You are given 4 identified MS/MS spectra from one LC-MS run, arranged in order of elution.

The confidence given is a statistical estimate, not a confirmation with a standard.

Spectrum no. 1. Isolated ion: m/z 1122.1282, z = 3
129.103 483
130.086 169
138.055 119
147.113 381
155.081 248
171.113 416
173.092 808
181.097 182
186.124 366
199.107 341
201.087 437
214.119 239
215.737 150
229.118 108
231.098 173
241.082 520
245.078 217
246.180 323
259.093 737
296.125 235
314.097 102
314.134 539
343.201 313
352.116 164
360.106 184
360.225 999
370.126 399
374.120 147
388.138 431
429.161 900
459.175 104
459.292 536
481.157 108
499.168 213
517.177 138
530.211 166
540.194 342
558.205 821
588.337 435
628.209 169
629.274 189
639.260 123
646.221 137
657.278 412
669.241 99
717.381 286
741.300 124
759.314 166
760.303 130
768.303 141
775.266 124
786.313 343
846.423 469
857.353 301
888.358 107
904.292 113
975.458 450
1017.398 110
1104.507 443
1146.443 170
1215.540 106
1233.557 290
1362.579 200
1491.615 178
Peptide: EEEEEEEEEEKEERPEEEDDRASAAEGR
Estimated confidence: 0.90
Ions assigned: 181.10 = y3²⁺ | 231.10 = a2 | 241.08 = b2-H2O | 259.09 = b2 | 370.13 = b3-H2O | 388.14 = b3 | 499.17 = b4-H2O | 517.18 = b4 | 628.21 = b5-H2O | 646.22 = b5 | 775.27 = b6 | 904.29 = b7

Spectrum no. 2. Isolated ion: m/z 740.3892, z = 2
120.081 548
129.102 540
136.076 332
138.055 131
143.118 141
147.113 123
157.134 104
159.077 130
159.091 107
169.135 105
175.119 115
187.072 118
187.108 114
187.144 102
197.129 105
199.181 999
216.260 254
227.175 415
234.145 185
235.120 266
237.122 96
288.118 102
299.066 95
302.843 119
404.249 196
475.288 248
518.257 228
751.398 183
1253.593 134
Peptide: IIASGTGEFEAGISK
Estimated confidence: 0.90
Ions assigned: 120.08 = imm(F) | 129.10 = y1-H2O | 147.11 = y1 | 159.08 = int. AS | 187.07 = int. GE | 199.18 = a2 | 227.18 = b2 | 234.15 = y2 | 288.12 = int. TGE | 404.25 = y4 | 475.29 = y5 | 751.40 = y7 | 1253.59 = y13

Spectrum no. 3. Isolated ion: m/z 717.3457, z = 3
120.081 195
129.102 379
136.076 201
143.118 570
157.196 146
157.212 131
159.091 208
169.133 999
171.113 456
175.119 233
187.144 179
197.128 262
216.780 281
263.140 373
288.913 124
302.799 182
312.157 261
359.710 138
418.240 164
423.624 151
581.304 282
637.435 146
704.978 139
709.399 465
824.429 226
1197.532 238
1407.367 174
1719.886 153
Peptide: GLVPVDDSGLDEEDKYSGVR
Estimated confidence: 0.90
Ions assigned: 136.08 = imm(Y) | 143.12 = a2 | 171.11 = b2 | 175.12 = y1 | 312.16 = int. PVD | 418.24 = y4 | 581.30 = y5 | 709.40 = y6 | 824.43 = y7 | 1197.53 = y10

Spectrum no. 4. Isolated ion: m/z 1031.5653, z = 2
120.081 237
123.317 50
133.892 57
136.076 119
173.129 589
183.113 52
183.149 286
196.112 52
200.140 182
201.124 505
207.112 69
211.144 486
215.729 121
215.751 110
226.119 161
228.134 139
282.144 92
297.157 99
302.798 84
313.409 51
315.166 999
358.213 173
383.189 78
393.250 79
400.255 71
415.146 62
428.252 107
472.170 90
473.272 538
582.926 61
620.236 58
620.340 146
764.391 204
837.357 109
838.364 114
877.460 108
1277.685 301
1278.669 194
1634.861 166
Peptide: SINLPLFPTTTIGSFPQTK
Estimated confidence: 0.90
Ions assigned: 120.08 = imm(F) | 173.13 = a2 | 183.11 = b2-H2O | 183.15 = int. LP-CO | 200.14 = int. IN-CO | 201.12 = b2 | 211.14 = int. LP | 226.12 = int. PQ | 228.13 = int. IN | 297.16 = b3-H2O | 315.17 = b3 | 358.21 = y3-H2O | 400.26 = a4 | 428.25 = b4 | 473.27 = y4 | 620.34 = y5 | 764.39 = y7 | 877.46 = y8 | 1277.69 = y12 | 1634.86 = y15

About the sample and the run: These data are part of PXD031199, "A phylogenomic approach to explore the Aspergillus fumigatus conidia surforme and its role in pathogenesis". The sample: material: conidial surface peptides (trypsin shaving); medium: potato dextrose agar. The sample was digested using trypsin. The mass spectrometer was Q Exactive HF.